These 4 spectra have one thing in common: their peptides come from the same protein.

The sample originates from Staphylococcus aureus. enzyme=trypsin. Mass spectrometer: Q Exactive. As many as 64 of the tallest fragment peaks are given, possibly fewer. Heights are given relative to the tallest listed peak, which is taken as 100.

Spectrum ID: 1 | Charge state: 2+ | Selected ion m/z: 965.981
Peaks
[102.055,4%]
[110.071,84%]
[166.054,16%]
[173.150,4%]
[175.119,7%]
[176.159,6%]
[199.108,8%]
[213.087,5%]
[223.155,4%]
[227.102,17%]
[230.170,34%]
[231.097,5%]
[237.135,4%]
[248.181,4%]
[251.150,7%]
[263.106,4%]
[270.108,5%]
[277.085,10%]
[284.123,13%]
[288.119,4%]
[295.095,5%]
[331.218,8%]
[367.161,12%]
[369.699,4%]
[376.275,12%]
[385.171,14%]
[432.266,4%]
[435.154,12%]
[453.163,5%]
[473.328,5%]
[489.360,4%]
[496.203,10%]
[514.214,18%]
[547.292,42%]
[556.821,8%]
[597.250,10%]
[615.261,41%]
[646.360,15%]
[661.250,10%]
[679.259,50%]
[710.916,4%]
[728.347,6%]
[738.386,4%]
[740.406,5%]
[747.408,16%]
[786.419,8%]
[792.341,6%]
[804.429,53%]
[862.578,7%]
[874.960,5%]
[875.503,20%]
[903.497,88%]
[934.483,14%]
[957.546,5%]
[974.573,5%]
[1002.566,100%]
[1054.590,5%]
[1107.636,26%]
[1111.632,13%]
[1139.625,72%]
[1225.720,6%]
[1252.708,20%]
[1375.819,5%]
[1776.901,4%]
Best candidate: [TMT6plex]-TTDVTGVVHLPEGTEM[Oxidation]
Assignment confidence: high
Annotation: y1 (166.054), y2 (295.095), y4 (453.163), y6 (679.259), y7 (792.341), b1 (331.218), b2 (432.266), b3 (547.292), b4 (646.360), b5 (747.408), b6 (804.429), b7 (903.497), b8 (1002.566), b9 (1139.625), b10 (1252.708), y2-CH4SO (231.097), y2-H2O (277.085), y4-H2O (435.154), y6-CH4SO (615.261), y6-H2O (661.250), y7-CH4SO (728.347), b6-H2O (786.419), a7 (875.503), a8 (974.573), a9 (1111.632), int PE-CO (199.108), int HL-CO (223.155), int PE (227.102), int VH (237.135), int HL (251.150), int EGT-H2O (270.108), int PEG (284.123), int EGT (288.119), int PEGT (385.171), int PEGTE (514.214), imm. E (102.055), imm. H (110.071), tag ion (230.170)

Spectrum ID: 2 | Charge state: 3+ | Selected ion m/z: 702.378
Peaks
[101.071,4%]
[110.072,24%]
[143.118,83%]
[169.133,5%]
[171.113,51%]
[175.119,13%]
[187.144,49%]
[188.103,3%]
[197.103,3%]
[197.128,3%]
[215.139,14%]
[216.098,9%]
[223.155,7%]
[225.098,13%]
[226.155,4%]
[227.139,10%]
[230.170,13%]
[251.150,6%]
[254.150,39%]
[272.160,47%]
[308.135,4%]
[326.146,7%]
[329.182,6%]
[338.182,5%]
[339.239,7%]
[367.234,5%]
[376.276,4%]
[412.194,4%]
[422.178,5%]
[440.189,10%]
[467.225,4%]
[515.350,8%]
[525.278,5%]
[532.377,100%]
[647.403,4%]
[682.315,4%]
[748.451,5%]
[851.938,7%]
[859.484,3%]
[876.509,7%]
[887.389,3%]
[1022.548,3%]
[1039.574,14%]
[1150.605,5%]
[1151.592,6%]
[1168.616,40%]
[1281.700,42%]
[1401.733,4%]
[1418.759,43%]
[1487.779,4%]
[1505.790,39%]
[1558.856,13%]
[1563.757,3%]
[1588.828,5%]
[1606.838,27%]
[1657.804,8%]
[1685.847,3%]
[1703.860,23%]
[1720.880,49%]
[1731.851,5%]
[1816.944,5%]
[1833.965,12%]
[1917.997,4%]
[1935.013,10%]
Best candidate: GITINTSHIEYQTDK[TMT6plex]R
Assignment confidence: high
Annotation: y1 (175.119), y2 (532.377), y3 (647.403), y4 (748.451), y5 (876.509), y6 (1039.574), y7 (1168.616), y8 (1281.700), y9 (1418.759), y10 (1505.790), y11 (1606.838), y12 (1720.880), y13 (1833.965), y14 (1935.013), b2 (171.113), b3 (272.160), y2-NH3 (515.350), y5-NH3 (859.484), y6-NH3 (1022.548), y7-H2O (1150.605), y7-NH3 (1151.592), y9-NH3 (1401.733), y10-H2O (1487.779), y11-H2O (1588.828), y12-NH3 (1703.860), y12-H2O 2+ (851.938), y13-NH3 (1816.944), y14-NH3 (1917.997), b3-H2O (254.150), b4-H2O (367.234), a2 (143.118), int IT-CO (187.144), int NT-CO (188.103), int SH-CO (197.103), int IT-H2O (197.128), int IT (215.139), int NT (216.098), int HI-CO (223.155), int SH (225.098), int HI (251.150), int TSH-H2O (308.135), int TSH (326.146), int TIN (329.182), int SHI (338.182), int NTSH (440.189), int SHIE (467.225), imm. Q (101.071), imm. H (110.072), tag ion (230.170)

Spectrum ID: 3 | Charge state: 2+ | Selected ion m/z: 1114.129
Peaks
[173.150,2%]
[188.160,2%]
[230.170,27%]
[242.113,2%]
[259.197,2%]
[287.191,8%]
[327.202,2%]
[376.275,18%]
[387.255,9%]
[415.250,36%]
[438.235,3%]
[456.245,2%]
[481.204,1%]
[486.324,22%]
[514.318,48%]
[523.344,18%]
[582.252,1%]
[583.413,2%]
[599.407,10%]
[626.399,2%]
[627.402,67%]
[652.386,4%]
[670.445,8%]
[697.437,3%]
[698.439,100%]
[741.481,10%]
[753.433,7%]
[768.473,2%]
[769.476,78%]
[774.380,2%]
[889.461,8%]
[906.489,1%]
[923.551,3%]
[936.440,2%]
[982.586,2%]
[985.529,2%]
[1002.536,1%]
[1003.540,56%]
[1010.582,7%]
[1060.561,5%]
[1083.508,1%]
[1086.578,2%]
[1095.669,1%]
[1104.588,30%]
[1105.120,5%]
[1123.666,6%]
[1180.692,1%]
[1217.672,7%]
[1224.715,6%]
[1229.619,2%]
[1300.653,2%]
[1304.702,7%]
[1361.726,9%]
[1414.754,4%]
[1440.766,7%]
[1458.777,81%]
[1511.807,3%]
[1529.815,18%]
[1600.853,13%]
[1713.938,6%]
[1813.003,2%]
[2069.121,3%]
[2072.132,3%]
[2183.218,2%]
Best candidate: [TMT6plex]-GQVLAAPGSITPH[Oxidation]TEFK[TMT6plex]
Assignment confidence: fairly high
Annotation: y1 (376.275), y2 (523.344), y3 (652.386), y4 (753.433), y5 (906.489), y6 (1003.540), y7 (1104.588), y8 (1217.672), y9 (1304.702), y10 (1361.726), y11 (1458.777), y12 (1529.815), y13 (1600.853), y14 (1713.938), y15 (1813.003), b1 (287.191), b2 (415.250), b3 (514.318), b4 (627.402), b5 (698.439), b6 (769.476), b8 (923.551), b9 (1010.582), b10 (1123.666), b11 (1224.715), y5-NH3 (889.461), y6-H2O (985.529), y7-H2O (1086.578), y11-H2O (1440.766), y12-H2O (1511.807), a1 (259.197), a2 (387.255), a3 (486.324), a4 (599.407), a5 (670.445), a6 (741.481), a9 (982.586), a10 (1095.669), prec-H2O 2+ (1105.120), int PGS (242.113), int PGSIT (456.245), int PH[Oxidation]TE (481.204), tag ion (230.170)

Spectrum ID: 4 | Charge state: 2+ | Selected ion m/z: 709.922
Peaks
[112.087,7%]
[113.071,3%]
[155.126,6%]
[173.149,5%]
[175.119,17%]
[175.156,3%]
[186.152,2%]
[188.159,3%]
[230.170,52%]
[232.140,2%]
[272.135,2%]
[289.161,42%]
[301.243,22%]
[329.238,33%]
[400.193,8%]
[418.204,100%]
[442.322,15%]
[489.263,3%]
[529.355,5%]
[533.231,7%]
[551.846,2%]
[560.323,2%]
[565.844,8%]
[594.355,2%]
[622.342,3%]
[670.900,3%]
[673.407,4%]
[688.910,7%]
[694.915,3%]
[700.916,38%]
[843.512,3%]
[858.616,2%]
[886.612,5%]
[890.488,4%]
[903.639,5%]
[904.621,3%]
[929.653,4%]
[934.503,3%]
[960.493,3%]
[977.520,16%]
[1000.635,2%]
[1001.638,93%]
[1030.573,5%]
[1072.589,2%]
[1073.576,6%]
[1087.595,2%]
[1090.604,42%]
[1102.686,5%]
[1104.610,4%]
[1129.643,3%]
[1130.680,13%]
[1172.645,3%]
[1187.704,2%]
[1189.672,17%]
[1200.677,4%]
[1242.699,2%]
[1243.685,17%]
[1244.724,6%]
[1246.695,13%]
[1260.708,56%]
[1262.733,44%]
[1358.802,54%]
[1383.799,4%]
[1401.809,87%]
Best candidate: [TMT6plex]-VLSK[TMT6plex]DEGGR
Assignment confidence: high
Annotation: y1 (175.119), y2 (232.140), y3 (289.161), y4 (418.204), y5 (533.231), y6 (890.488), y7 (977.520), y7 2+ (489.263), y8 (1090.604), b1 (329.238), b2 (442.322), b3 (529.355), b4 (886.612), b5 (1001.638), b6 (1130.680), b6 2+ (565.844), b7 (1187.704), b7 2+ (594.355), b8 (1244.724), y3-NH3 (272.135), y4-H2O (400.193), y7-NH3 (960.493), y8-H2O (1072.589), y8-NH3 (1073.576), a1 (301.243), a4 (858.616), a6 (1102.686), prec-H2O 2+ (700.916), int SK[TMT6plex]D (560.323), int LSK[TMT6plex]D (673.407), imm. R-NH3 (112.087), tag ion (230.170)

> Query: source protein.
Elongation factor Tu (tuf, P64028).

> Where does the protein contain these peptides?
GITINTSHIEYQTDKR (60-75), GQVLAAPGSITPHTEFK (290-306), VLSKDEGGR (311-319), TTDVTGVVHLPEGTEM (335-350).

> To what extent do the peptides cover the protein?
Residue count: 58 covered of 394 total (15%).